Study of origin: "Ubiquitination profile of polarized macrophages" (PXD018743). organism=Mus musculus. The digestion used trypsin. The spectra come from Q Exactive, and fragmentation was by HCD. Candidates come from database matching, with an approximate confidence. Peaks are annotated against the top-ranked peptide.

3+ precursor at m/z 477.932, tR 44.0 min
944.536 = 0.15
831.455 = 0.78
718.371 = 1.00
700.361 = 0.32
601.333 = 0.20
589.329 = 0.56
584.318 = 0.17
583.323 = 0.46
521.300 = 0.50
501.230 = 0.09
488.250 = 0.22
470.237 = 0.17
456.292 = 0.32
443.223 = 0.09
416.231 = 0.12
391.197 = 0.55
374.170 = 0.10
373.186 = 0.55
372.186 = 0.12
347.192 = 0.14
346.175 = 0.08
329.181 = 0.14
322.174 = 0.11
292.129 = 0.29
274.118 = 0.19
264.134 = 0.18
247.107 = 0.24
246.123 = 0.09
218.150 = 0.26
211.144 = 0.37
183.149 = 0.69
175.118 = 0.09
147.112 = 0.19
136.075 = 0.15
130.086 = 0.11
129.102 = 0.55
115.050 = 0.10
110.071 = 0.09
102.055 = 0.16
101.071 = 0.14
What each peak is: 147.112 [y1]; 218.150 [y2]; 347.192 [y3]; 589.329 [y4]; 718.371 [y5]; 831.455 [y6]; 416.231 [y6(2+)]; 944.536 [y7]; 521.300 [y8(2+)]; 292.129 [b2]; 391.197 [b3]; 488.250 [b4]; 601.333 [b5]; 129.102 [y1-18]; 130.086 [y1-17]; 329.181 [y3-18]; 700.361 [y5-18]; 274.118 [b2-18]; 373.186 [b3-18]; 374.170 [b3-17]; 470.237 [b4-18]; 583.323 [b5-18]; 101.071 [a1]; 264.134 [a2]; 183.149 [internal PI-28]; 211.144 [internal PI]; 372.186 [internal EK[GG]]; 443.223 [internal K[GG]EA]; 501.230 [internal EK[GG]E]; 102.055 [imm. E]; 136.075 [imm. Y]
Best candidate: QYVPIIEK[GG]EAK
Confidence: 99%
Mods: a diglycine remnant of ubiquitin on K8 | Molecular formula: C65H106N16O20 | Monoisotopic mass: 1430.7769 Da | Cleavages seen: 9 of 10 | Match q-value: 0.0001 | Protein match: Lanosterol 14-alpha demethylase (Cyp51a1, Q8K0C4) | Position in protein: 170-180 | Protein's organism: Mus musculus | Precursor neutral mass: 1430.774 Da